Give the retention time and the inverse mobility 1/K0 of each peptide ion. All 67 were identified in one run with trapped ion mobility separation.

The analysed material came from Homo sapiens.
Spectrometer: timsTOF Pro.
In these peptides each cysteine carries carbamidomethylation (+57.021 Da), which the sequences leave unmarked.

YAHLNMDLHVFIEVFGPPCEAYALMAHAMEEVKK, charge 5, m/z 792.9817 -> 1/K0 1.022, RT 105.0 min
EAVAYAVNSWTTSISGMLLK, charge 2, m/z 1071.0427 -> 1/K0 1.230, RT 102.4 min
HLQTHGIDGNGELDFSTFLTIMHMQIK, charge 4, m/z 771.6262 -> 1/K0 1.030, RT 94.9 min
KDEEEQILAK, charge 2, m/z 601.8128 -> 1/K0 0.931, RT 25.8 min
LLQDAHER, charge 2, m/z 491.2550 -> 1/K0 0.863, RT 13.8 min
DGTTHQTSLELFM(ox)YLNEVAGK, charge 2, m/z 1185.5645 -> 1/K0 1.283, RT 88.8 min
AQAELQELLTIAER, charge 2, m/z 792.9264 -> 1/K0 1.067, RT 84.3 min
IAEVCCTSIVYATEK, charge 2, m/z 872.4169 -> 1/K0 1.091, RT 52.0 min
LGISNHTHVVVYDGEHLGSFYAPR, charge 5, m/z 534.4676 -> 1/K0 0.886, RT 56.0 min
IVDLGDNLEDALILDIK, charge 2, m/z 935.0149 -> 1/K0 1.180, RT 100.6 min
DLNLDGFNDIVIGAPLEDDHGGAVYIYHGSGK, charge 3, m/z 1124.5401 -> 1/K0 1.112, RT 90.1 min
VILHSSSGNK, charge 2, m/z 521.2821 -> 1/K0 0.848, RT 0.8 min
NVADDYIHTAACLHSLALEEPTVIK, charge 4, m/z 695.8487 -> 1/K0 0.943, RT 80.7 min
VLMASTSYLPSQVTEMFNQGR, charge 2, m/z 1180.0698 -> 1/K0 1.276, RT 90.3 min
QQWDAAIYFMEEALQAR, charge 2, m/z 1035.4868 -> 1/K0 1.210, RT 105.5 min
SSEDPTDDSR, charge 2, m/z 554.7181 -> 1/K0 0.862, RT 9.4 min
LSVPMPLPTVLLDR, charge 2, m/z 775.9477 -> 1/K0 1.047, RT 97.9 min
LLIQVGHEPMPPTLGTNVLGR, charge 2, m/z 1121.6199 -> 1/K0 1.312, RT 76.5 min
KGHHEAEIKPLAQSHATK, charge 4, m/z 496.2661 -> 1/K0 0.806, RT 11.0 min
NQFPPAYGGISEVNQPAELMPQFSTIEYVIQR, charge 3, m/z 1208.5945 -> 1/K0 1.152, RT 103.3 min
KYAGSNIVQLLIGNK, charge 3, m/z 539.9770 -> 1/K0 0.818, RT 72.0 min
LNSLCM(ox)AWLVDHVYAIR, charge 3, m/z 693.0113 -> 1/K0 0.968, RT 76.9 min
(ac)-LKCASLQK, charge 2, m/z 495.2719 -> 1/K0 0.848, RT 25.5 min
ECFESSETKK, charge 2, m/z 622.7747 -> 1/K0 0.895, RT 10.2 min
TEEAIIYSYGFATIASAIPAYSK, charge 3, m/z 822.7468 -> 1/K0 1.091, RT 101.8 min
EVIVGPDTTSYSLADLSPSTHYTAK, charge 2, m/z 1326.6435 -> 1/K0 1.354, RT 69.2 min
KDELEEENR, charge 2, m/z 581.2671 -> 1/K0 0.872, RT 10.1 min
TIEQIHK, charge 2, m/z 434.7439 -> 1/K0 0.777, RT 10.1 min
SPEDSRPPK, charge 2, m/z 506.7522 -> 1/K0 0.833, RT 1.9 min
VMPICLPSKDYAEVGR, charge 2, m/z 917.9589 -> 1/K0 1.197, RT 57.8 min
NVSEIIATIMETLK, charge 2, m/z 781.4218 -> 1/K0 1.045, RT 110.6 min
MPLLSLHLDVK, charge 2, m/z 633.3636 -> 1/K0 0.985, RT 69.7 min
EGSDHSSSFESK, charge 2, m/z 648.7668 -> 1/K0 0.923, RT 4.3 min
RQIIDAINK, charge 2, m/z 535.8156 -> 1/K0 0.867, RT 28.9 min
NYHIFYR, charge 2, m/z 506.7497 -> 1/K0 0.850, RT 33.4 min
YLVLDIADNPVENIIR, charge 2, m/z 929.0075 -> 1/K0 1.139, RT 98.2 min
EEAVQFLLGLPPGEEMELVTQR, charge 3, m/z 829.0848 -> 1/K0 0.957, RT 102.0 min
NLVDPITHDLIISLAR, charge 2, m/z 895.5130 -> 1/K0 1.157, RT 89.2 min
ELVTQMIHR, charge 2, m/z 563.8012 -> 1/K0 0.900, RT 39.7 min
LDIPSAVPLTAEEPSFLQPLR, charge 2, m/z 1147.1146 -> 1/K0 1.275, RT 98.3 min
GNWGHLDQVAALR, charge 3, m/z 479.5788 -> 1/K0 0.786, RT 51.5 min
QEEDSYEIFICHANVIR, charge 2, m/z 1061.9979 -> 1/K0 1.219, RT 67.0 min
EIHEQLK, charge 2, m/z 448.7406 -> 1/K0 0.820, RT 11.4 min
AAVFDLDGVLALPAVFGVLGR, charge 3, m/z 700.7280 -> 1/K0 1.010, RT 113.4 min
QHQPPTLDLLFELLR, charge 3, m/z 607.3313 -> 1/K0 0.828, RT 103.2 min
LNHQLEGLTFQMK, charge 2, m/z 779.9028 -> 1/K0 1.052, RT 52.8 min
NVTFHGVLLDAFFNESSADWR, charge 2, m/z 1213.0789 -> 1/K0 1.297, RT 95.2 min
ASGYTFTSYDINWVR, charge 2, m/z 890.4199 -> 1/K0 1.112, RT 75.1 min
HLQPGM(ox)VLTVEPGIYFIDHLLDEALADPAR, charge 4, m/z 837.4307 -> 1/K0 0.947, RT 109.4 min
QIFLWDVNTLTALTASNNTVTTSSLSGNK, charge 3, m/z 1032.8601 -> 1/K0 1.087, RT 102.3 min
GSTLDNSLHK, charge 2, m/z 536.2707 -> 1/K0 0.875, RT 17.9 min
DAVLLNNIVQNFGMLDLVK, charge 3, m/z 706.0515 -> 1/K0 0.948, RT 109.9 min
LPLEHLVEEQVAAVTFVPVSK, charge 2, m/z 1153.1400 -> 1/K0 1.323, RT 93.0 min
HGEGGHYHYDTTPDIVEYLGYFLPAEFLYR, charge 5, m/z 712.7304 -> 1/K0 0.985, RT 106.1 min
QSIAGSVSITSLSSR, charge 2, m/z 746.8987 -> 1/K0 1.047, RT 55.0 min
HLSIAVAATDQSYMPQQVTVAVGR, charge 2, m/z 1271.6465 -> 1/K0 1.346, RT 68.4 min
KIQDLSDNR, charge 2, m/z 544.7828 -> 1/K0 0.885, RT 17.3 min
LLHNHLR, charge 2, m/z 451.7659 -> 1/K0 0.836, RT 4.1 min
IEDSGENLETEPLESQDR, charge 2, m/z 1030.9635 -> 1/K0 1.142, RT 46.5 min
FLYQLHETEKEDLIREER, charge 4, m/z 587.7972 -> 1/K0 0.885, RT 47.3 min
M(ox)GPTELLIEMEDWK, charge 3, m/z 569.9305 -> 1/K0 0.840, RT 89.0 min
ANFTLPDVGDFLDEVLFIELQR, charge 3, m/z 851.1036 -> 1/K0 1.039, RT 114.5 min
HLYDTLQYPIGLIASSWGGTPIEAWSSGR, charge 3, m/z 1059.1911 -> 1/K0 1.076, RT 105.6 min
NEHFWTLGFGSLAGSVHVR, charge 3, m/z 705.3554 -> 1/K0 1.000, RT 73.8 min
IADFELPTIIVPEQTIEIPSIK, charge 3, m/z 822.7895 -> 1/K0 0.978, RT 104.9 min
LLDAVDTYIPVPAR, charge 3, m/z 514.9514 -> 1/K0 0.873, RT 76.9 min
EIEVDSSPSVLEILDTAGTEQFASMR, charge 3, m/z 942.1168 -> 1/K0 1.052, RT 103.1 min